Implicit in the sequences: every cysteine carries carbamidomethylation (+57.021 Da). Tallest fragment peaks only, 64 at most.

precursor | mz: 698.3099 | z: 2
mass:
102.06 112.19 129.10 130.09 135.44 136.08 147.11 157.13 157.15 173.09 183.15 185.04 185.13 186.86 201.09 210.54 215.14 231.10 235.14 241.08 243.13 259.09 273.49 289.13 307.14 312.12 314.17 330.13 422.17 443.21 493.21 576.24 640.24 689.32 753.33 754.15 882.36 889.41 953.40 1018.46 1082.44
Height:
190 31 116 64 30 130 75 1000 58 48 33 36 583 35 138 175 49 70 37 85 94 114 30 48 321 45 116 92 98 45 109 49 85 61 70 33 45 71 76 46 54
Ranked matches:
- ALEEAELM(ox)ADCK, secure
PTMs: oxidation on M8 | Molecular formula: C56H94N14O23S2 | Calculated mass: 1394.6058 Da | Intensity explained: 84% | From protein: Cell division protein FtsA (ftsA, Q0K6M8) | Location: 63-74 | Measured neutral mass: 1394.605 Da | Order not fixed by the main ion series: A1-L2
What each peak is:
* 102.06 = immonium E
* 129.10 = y1-H2O
* 130.09 = y1-NH3
* 147.11 = y1
* 157.13 = a2
* 173.09 = internal-EA-CO
* 185.13 = b2
* 201.09 = internal-EA
* 215.14 = internal-LE-CO
* 231.10 = internal-EE-CO
* 241.08 = internal-EE-H2O
* 243.13 = internal-LE
* 259.09 = internal-EE
* 289.13 = y2-H2O
* 307.14 = y2
* 312.12 = internal-EEA-H2O
* 314.17 = b3
* 330.13 = internal-EEA
* 422.17 = y3
* 443.21 = b4
* 493.21 = y4
* 576.24 = y5-CH4SO
* 640.24 = y5
* 753.33 = y6
* 882.36 = y7
* 889.41 = y8-CH4SO
* 953.40 = y8
* 1082.44 = y9

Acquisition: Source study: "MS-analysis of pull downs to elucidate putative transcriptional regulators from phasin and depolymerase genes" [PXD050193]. The analysed material came from Cupriavidus necator H16. The sample: strain: Re2058/pCB113 (derived from H16); material: promoter pull-down eluate from crude protein extract; medium: mineral salts medium with canola oil and urea; treatment: promoter DNA pull-down. Enzyme: trypsin. The spectra were recorded on Q Exactive HF. Where isotope peaks gave a fragment's charge, it was converted to its singly charged m/z.